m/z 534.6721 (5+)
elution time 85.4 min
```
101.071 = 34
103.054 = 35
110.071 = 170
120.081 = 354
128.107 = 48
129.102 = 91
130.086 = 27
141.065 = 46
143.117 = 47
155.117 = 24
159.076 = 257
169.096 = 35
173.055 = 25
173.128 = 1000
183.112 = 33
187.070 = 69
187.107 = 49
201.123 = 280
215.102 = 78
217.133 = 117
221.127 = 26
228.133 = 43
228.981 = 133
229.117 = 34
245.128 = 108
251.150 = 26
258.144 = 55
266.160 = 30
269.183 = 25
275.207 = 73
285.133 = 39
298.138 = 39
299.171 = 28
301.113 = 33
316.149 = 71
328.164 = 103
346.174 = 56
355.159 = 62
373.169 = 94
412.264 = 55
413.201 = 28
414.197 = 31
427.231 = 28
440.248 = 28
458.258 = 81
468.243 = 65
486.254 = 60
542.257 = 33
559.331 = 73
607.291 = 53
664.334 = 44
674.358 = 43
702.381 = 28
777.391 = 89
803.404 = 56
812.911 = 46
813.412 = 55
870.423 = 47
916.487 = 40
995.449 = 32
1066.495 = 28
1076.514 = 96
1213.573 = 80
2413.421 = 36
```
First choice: SLDGIPFTVDAGGLIHC[Carbamidomethyl]IEDFHKK (99%)
Explained intensity: 84%
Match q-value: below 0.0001
From protein: Lipoma-preferred partner (LPP, Q93052)
Organism: Homo sapiens
Neutral mass: 2668.324 Da
Order taken from the database: S1-L2, P6-V9, G12-I15
Ions assigned: [(110.071, "Imm-H"), (120.081, "Imm-F"), (129.102, "y1-H2O"), (130.086, "y1-NH3"), (159.076, "int(DA-CO)"), (173.055, "int(DG)"), (173.128, "a2"), (183.112, "b2-H2O"), (187.070, "int(DA)"), (187.107, "int(VD-CO)"), (201.123, "b2"), (215.102, "int(VD)"), (217.133, "int(PF-CO)"), (228.133, "int(GGL)"), (229.117, "int(LD)"), (245.128, "int(PF)"), (251.150, "int(IH)"), (266.160, "int(HK)"), (275.207, "y2"), (285.133, "int(FH)"), (298.138, "b3-H2O"), (299.171, "int(AGGL)"), (301.113, "int(DAGG)"), (316.149, "b3"), (328.164, "int(PFT-H2O)"), (346.174, "int(PFT)"), (355.159, "b4-H2O"), (373.169, "b4"), (412.264, "y3"), (458.258, "a5"), (468.243, "b5-H2O"), (486.254, "b5"), (559.331, "y4"), (607.291, "y9^2"), (674.358, "y5"), (777.391, "y13^2"), (803.404, "y6"), (812.911, "y14^2"), (813.412, "b8-H2O"), (870.423, "y15^2"), (916.487, "y7"), (1076.514, "y8"), (1213.573, "y9")]

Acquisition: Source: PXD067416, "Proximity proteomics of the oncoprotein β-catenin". Organism of origin: Homo sapiens. Experimental condition: strain: HEK293T; material: cells, streptavidin pull-down of biotinylated proteins; treatment: biotin; dose: 500 µM biotin; time: 3 h biotin labelling; medium: DMEM with 10% fetal bovine serum. Cleavage enzyme: trypsin. The fragmentation method was HCD, and the measurements were made on LTQ Orbitrap Velos.